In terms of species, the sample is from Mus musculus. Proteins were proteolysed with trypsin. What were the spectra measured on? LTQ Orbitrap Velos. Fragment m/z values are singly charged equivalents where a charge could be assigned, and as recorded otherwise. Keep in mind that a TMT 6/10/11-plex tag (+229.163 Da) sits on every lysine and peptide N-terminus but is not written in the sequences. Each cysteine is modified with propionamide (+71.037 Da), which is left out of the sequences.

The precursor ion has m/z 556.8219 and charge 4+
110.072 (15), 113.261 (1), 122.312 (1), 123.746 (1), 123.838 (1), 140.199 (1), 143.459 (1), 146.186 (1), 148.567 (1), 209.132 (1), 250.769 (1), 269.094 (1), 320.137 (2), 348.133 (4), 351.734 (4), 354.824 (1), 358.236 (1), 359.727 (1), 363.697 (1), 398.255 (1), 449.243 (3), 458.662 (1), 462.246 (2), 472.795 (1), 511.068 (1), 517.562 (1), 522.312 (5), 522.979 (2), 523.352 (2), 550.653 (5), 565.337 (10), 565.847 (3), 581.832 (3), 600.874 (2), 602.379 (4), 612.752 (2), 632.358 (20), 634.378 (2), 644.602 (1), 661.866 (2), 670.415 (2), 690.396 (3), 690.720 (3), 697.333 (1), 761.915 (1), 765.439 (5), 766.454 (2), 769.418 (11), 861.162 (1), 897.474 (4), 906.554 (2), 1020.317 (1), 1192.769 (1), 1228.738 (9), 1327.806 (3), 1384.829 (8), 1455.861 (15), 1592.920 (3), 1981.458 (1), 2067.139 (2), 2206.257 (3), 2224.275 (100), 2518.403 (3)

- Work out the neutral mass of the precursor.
  2223.258 Da, which is the difference m/z − 1.00728 multiplied by 4.

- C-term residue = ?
  The residue is arginine (R).

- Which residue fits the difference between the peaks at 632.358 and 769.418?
  The gap comes to 137.060. The residue that fits is histidine (H), residue mass 137.059.

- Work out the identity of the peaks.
  462.25 y3 +LCR
632.36 y5 +GL
769.42 y6 +H
897.47 y8 +GA
449.24 y8^2+
761.92 y14^2+
351.73 b2^2+ +KD
472.80 b4^2+ +LE
565.34 b6^2+ +QG
1228.74 b7 +V
1327.81 b8 +V
1384.83 b9 +G
1455.86 b10 +A
1592.92 b11 +H
550.65 b12^3+ +G
2224.28 precursor
110.07 Imm-H

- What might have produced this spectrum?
  KDLEQGVVGAHGLLCR (prob. 99%)

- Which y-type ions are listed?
  y3, y5, y6, y8 and y14.

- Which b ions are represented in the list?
  b2, b4, b6, b7, b8, b9, b10, b11 and b12.

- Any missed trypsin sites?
  1, located after K1.